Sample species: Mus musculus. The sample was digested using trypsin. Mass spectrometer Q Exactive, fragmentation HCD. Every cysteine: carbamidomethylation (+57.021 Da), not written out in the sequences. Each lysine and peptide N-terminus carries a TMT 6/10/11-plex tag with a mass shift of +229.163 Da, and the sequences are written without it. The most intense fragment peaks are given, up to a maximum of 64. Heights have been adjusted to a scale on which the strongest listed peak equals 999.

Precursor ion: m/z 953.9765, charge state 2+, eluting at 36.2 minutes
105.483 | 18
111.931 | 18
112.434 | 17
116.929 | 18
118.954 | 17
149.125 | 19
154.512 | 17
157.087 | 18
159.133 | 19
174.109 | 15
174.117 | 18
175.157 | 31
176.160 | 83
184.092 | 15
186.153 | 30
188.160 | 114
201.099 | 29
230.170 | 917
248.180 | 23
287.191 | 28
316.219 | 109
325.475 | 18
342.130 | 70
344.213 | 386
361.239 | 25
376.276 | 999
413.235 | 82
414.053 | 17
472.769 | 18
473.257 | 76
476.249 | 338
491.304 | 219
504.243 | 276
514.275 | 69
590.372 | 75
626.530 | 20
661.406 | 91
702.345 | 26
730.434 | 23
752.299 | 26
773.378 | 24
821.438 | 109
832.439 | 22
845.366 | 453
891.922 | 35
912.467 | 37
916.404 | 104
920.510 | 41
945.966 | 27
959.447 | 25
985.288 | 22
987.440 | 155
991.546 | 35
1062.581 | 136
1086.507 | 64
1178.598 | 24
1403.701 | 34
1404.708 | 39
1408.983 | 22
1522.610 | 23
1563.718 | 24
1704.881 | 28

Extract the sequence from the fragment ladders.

The 2+ precursor ion, m/z 953.9765, has neutral mass 1905.938 Da.

y series, C-terminal end first, starting from the mass of water plus a proton (19.018):
y1 376.276: +357.258 = K(+229.16)
y2 491.304: +115.028 = D
y3 590.372: +99.068 = V
y4 661.406: +71.034 = A
y5 821.438: +160.032 = C(+57.02)
y6 920.510: +99.072 = V
y7 991.546: +71.036 = A
y8 1062.581: +71.035 = A
y(n) 1403.701: +341.120 = a stretch that the mass alone does not identify
From the last y ion to the whole peptide (MH+): 503.24 = tentatively C(+57.02) + N, after taking off the terminal +229.16, order unknown

For the b series, read from the N-terminus and start from a proton (1.007):
b1 344.213: +343.206 = N with the terminal +229.16
b2 504.243: +160.030 = C(+57.02)
b(n) 845.366: +341.123 = a stretch that the mass alone does not identify
b(n) 916.404: +71.038 = A
b(n) 987.440: +71.036 = A
b(n) 1086.507: +99.067 = V

Reading, N- to C-terminus: NC<341.123>AAVCAVDK (unresolved stretches are given as masses).

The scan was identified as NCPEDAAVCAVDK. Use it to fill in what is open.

Gap 341.123 -> PED (341.122)
Its calculated mass is 1905.933 Da, and the precursor gives 1905.938.

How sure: 99%
Ions assigned: y1 at 376.28 | tag ion at 230.17 | b5 at 845.37 | b1 at 344.21 | a2 at 476.25 | b2 at 504.24 | y2 at 491.30 | b7 at 987.44 | y8 at 1062.58 | a1 at 316.22 | y5 at 821.44 | b6 at 916.40 | y4 at 661.41 | y3 at 590.37 | int. PED at 342.13 | b8 at 1086.51 | y6 at 920.51 | y11 M+1 at 1404.71 | y7 at 991.55 | y11 at 1403.70 | a7 at 959.45